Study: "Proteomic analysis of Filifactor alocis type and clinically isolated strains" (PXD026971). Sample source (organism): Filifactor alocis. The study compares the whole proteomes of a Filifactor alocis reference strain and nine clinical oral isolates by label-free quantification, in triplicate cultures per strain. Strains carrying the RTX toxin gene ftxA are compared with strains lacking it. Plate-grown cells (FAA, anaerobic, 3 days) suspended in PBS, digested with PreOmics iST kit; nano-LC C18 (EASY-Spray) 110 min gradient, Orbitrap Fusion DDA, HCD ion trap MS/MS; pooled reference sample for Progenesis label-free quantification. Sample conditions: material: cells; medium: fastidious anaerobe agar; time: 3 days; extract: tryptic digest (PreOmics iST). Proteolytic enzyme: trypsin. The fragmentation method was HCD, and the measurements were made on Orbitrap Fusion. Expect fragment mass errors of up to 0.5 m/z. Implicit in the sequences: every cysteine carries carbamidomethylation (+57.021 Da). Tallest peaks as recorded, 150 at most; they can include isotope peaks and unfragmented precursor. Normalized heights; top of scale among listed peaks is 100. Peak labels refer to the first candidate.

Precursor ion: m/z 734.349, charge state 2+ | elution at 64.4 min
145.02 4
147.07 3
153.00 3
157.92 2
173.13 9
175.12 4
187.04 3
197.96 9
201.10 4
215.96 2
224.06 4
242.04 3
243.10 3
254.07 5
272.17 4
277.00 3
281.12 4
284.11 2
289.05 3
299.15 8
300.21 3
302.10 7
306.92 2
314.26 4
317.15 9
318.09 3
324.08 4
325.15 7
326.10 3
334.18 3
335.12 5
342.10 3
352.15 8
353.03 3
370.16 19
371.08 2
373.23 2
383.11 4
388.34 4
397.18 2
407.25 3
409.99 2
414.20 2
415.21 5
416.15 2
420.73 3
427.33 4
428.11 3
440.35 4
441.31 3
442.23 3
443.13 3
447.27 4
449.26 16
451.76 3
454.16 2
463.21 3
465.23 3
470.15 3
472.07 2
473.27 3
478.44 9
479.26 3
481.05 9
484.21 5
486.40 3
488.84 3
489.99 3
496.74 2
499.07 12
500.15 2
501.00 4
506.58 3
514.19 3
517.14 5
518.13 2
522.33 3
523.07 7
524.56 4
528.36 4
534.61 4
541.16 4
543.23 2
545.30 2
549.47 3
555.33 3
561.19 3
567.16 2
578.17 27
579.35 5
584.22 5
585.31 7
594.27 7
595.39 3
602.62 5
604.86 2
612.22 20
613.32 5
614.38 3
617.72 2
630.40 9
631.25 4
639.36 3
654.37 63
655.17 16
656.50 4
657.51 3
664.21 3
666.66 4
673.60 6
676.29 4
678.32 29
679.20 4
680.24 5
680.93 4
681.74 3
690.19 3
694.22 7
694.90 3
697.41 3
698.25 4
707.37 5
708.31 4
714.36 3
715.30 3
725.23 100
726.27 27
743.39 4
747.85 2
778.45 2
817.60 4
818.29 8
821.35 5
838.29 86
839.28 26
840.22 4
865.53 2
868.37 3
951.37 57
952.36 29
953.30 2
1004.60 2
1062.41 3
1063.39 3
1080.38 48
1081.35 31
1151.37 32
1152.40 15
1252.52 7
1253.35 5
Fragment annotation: 175.12: y(1) +R, 335.12: y(2) +C, 449.26: y(3) +N, 578.17: y(4) +E, 838.29: y(6) +IF, 951.37: y(7) +L, 1080.38: y(8) +E, 1151.37: y(9) +A, 1252.52: y(10) +T, 145.02: b(2) +GS, 215.96: b(3) +A, 317.15: b(4) +T, 517.14: b(6) +AE, 630.40: b(7) +L, 743.39: b(8) +I, 197.96: b(3)-H2O, 299.15: b(4)-H2O, 370.16: b(5)-H2O, 499.07: b(6)-H2O, 612.22: b(7)-H2O, 289.05: a(4), 371.08: b(5)-H2O 13C, 500.15: b(6)-H2O 13C, 579.35: y(4) 13C, 613.32: b(7)-H2O 13C, 631.25: b(7) 13C, 839.28: y(6) 13C, 952.36: y(7) 13C, 1081.35: y(8) 13C, 1152.40: y(9) 13C, 1253.35: y(10) 13C
Likeliest peptide: GSATAELIFENCR (99%)
PTMs: only the fixed ones
Elemental formula: C61H98N18O22S
Matched intensity: 44%
Backbone bonds with an ion: 11 of 12
Protein's organism: Filifactor alocis